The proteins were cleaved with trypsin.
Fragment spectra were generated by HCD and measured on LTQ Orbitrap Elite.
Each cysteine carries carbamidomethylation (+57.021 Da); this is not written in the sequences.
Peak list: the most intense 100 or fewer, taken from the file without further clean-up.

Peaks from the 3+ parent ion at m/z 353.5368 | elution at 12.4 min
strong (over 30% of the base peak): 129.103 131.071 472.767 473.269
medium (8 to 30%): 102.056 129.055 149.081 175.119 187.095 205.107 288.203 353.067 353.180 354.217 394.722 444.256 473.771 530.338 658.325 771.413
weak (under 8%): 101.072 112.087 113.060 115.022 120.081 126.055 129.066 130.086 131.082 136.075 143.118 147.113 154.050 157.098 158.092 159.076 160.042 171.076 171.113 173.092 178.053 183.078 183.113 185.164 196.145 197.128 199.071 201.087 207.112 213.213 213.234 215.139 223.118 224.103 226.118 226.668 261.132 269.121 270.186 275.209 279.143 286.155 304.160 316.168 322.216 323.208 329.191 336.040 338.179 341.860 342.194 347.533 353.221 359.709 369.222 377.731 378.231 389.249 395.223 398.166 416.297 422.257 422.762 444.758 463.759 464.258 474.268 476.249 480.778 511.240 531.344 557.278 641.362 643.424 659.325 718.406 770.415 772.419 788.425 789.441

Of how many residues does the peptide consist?
9 residues in total.

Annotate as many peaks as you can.
- 175.119: y1+ +R
- 288.203: y2+ +L
- 416.297: y3+ +K
- 530.338: y4+ +N
- 643.424: y5+ +L
- 322.216: y5++
- 422.257: y7++ +AE
- 158.092: y1-NH3+
- 377.731: y6-H2O++
- 199.071: b2-NH3+
- 269.121: b3-H2O+
- 398.166: b4-H2O+
- 101.072: a1+
- 347.533: parent-H2O+++
- 102.056: imm E
- 112.087: imm R-NH3
- 378.231: y6-H2O++ iso1
- 422.762: y7++ iso1
- 531.344: y4+ iso1

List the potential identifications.
QSAELNKLR [0.99]

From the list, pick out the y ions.
y1, y2, y3, y4, y5 and y7.

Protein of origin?
Kinectin (KTN1, Q86UP2), residues 444 to 452.

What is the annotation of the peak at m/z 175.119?
mz=175.119; ion=y1+; description=the last residue (R), charge 1+